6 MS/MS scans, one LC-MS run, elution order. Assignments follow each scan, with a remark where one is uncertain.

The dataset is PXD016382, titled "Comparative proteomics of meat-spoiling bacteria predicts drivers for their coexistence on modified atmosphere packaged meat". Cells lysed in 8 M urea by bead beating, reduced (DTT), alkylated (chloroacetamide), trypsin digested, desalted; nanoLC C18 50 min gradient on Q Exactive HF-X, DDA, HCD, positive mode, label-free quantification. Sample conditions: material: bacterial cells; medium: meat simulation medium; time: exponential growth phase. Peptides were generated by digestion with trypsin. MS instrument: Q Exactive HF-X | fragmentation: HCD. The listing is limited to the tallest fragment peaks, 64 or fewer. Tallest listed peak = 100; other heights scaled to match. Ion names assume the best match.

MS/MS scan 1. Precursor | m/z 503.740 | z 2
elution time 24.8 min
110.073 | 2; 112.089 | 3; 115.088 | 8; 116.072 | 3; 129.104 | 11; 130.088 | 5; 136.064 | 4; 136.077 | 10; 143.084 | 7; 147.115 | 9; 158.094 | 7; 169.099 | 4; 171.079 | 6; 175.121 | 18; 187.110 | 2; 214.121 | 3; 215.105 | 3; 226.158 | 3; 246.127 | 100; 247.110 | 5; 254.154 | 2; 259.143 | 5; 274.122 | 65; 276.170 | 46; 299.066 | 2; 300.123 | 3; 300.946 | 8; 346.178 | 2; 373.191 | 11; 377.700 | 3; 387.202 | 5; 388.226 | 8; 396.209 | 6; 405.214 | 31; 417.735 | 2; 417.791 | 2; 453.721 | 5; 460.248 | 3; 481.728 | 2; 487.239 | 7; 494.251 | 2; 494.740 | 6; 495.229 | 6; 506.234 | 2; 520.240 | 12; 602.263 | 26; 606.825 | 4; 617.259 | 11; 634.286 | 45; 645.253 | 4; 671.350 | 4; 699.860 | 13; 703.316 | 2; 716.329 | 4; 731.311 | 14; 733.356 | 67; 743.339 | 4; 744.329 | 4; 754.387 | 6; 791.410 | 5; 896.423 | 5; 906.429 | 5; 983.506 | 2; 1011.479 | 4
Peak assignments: no assignments
Potential peptides: none found
Observed mass: 1005.465 Da

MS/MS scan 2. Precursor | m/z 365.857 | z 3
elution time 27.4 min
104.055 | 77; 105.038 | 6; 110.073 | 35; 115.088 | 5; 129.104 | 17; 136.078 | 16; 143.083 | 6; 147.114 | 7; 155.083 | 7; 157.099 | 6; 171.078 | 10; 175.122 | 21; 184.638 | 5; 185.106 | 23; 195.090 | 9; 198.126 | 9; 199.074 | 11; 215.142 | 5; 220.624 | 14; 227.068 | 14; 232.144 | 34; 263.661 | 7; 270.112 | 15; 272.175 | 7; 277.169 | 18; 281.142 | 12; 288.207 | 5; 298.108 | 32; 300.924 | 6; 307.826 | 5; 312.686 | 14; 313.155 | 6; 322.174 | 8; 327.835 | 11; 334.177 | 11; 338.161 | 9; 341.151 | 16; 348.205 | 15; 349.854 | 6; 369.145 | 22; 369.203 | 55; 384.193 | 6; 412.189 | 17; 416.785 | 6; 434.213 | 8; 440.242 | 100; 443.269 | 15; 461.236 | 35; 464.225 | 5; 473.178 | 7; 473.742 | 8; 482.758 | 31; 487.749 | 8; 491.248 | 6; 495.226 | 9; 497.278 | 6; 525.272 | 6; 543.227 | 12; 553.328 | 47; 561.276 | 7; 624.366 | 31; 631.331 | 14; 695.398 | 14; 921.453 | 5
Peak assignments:
y1 175.12
y2 232.14
y3 369.20
y3^2 185.11
y4 440.24
y4^2 220.62
y5 553.33
y5^2 277.17
y6 624.37
y6^2 312.69
y7 695.40
y7^2 348.21
y10^2 482.76
y10^3 322.17
b6 543.23
AA-CO internal 115.09
AA internal 143.08
AT[Dehydrated] internal 155.08
T[Dehydrated]D-CO internal 171.08
HG internal 195.09
T[Dehydrated]D internal 199.07
AT[Dehydrated]D internal 270.11
AT[Dehydrated]DA internal 341.15
imm(M) 104.06
imm(H) 110.07
Potential peptides:
  MAT[Dehydrated]DAAIAHGR [weak]
  MATD[Dehydrated]AAIAHGR [weak]
The doubt is over which residue is modified.
Observed mass: 1094.549 Da

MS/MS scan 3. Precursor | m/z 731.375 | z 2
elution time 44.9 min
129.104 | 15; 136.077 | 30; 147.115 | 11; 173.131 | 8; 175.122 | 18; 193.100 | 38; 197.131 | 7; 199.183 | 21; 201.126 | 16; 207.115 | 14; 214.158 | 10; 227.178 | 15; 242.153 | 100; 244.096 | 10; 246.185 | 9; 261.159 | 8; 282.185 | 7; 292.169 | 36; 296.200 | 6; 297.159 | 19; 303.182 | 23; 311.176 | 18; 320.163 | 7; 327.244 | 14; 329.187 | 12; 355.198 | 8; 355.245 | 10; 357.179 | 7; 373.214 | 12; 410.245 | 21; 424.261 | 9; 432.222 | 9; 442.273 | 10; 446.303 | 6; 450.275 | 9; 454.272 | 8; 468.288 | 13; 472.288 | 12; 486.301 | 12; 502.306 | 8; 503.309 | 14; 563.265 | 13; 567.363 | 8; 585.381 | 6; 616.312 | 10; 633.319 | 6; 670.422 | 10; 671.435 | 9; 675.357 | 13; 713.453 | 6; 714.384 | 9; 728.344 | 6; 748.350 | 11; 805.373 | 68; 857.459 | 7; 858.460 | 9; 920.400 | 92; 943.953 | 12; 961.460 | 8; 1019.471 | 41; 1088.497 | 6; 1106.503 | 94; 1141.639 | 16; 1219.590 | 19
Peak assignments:
y1 175.12
y3 303.18
y4 432.22
y5 563.27
y7 748.35
y8 805.37
y9 920.40
y10 1019.47
y11 1106.50
y12 1219.59
b3 242.15
b5 442.27
y11-H2O 1088.50
b5-H2O 424.26
a3 214.16
LS-CO internal 173.13
IL-CO internal 199.18
LS internal 201.13
IL internal 227.18
Potential peptides:
  AGILSVN[Deamidated]GGQMEGAR with an M+1 precursor [strong]
Elemental formula: C59H101N19O22S | Cleavages seen: 10 of 14 | Observed mass: 1460.735 Da (M+1 peak)

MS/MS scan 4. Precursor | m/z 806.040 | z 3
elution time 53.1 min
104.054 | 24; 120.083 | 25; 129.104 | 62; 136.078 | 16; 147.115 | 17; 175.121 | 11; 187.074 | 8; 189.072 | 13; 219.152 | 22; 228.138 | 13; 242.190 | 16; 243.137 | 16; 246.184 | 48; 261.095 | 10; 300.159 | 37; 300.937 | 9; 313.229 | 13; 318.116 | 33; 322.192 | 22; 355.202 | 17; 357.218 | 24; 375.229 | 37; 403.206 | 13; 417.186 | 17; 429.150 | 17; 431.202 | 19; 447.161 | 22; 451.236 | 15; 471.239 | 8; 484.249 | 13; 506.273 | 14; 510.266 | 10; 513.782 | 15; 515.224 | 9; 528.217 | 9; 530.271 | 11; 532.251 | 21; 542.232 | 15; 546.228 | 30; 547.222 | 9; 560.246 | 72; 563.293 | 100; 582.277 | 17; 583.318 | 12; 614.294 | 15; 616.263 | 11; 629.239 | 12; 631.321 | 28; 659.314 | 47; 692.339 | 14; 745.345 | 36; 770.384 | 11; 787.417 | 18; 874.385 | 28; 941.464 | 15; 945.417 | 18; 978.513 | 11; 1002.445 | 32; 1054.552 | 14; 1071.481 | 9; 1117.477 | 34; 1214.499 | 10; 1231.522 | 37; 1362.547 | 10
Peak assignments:
y1 175.12
y2 322.19
y3 451.24
y4 582.28
y5 745.35
y6 874.39
y7 945.42
y8 1002.45
y9 1117.48
y10 1231.52
y10^2 616.26
y11 1362.55
b2 242.19
b3 313.23
b9 941.46
b9^2 471.24
b10 1054.55
y10-NH3 1214.50
PGNMND internal 629.24
imm(M) 104.05
imm(F) 120.08
imm(Y) 136.08
Potential peptides:
  LKAPGNMNDLMNN[Deamidated]GAEYMEFR [very strong]
Elemental formula: C102H158N28O34S3 | Cleavages seen: 14 of 20 | Species: Leuconostoc gasicomitatum | Observed mass: 2415.098 Da

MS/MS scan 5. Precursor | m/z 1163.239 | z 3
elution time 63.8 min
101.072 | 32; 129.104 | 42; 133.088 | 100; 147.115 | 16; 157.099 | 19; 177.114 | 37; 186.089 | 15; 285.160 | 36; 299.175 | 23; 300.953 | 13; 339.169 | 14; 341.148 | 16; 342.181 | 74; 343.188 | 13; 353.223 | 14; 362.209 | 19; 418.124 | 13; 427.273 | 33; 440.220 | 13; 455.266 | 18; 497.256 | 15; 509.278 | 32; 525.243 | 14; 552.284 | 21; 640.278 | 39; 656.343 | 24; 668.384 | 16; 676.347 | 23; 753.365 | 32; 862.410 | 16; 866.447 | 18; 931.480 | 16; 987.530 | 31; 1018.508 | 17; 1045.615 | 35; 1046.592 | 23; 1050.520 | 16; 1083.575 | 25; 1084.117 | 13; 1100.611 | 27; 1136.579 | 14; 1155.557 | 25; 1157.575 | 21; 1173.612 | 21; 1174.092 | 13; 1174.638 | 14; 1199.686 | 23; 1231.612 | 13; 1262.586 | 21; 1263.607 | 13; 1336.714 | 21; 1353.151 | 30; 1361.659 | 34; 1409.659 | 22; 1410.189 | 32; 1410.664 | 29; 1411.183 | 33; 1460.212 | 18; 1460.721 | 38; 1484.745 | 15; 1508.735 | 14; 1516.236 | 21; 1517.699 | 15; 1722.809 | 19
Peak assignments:
y1 147.12
y3 362.21
y4 509.28
y5 656.34
y11 1336.71
y24^2 1409.66
y26^2 1516.24
b2 157.10
b3 285.16
b4 342.18
b5 455.27
b7 668.38
b6-NH3 552.28
a2 129.10
a5 427.27
QGI internal 299.18
imm(Q) 101.07
Potential peptides:
  GVQGINVNDEDFVDQM[Oxidation]IATSTHDTLLFFTNK with an M+2 precursor [strong]
Elemental formula: C152H233N39O53S | Cleavages seen: 10 of 30 | Observed mass: 3486.695 Da (M+2 peak)

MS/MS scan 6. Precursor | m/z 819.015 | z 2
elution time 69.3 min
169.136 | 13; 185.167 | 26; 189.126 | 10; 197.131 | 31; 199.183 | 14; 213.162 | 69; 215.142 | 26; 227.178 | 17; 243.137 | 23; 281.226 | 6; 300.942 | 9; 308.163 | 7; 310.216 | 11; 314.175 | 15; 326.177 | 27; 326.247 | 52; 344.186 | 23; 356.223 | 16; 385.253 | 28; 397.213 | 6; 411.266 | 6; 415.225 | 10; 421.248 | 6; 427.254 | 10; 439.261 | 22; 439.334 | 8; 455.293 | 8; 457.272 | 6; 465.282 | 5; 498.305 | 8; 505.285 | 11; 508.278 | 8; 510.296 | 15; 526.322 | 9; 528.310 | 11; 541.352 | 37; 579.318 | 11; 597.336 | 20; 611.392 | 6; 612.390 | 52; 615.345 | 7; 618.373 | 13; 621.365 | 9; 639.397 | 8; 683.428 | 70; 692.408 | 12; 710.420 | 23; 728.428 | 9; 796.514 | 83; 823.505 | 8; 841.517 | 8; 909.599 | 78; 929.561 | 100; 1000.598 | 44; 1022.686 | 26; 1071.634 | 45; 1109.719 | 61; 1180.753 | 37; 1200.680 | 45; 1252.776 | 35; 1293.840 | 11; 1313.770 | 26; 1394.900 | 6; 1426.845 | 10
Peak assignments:
y2 189.13
y4 385.25
y5 541.35
y6 612.39
y7 683.43
y8 796.51
y9 909.60
y10 1022.69
y11 1109.72
y12 1180.75
y13 1293.84
y14 1394.90
b2 243.14
b3 344.19
b4 457.27
b5 528.31
b6 615.35
b7 728.43
b8 841.52
b12 1252.78
b3-H2O 326.18
b4-H2O 439.26
b5-H2O 510.30
b6-H2O 597.34
b7-H2O 710.42
b8-H2O 823.51
b12-NH3^2 618.37
a2 215.14
PV-CO internal 169.14
VI-CO internal 185.17
PV internal 197.13
LI-CO internal 199.18
VI internal 213.16
LI internal 227.18
PVI internal 310.22
Potential peptides:
  ELTLASLILAARPVIG [very strong]
Elemental formula: C75H133N19O21 | Cleavages seen: 12 of 15 | Observed mass: 1636.015 Da